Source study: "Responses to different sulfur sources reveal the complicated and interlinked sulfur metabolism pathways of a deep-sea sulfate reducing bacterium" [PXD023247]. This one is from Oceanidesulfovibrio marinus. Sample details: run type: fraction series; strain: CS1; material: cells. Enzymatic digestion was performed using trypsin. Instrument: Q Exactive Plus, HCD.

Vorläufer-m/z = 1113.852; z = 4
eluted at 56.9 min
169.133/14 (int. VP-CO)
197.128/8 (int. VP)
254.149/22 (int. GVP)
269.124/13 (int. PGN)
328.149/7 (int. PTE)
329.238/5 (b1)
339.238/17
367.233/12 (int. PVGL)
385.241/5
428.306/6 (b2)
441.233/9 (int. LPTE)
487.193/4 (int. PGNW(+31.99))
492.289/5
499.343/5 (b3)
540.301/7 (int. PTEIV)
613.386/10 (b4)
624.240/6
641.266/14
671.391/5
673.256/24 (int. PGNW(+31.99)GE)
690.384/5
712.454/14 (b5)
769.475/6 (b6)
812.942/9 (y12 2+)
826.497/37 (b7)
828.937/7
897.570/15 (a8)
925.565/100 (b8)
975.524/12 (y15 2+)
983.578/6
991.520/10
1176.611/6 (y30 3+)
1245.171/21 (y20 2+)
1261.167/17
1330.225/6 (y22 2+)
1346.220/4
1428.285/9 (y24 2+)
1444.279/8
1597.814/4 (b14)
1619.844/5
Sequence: (+229.16)-VVANVGGVPGNW(+31.99)GEPVGLPTEIVPLDK(+229.16)PYANWTGGVFR
Assignment confidence: very low
Lower-ranked matches: none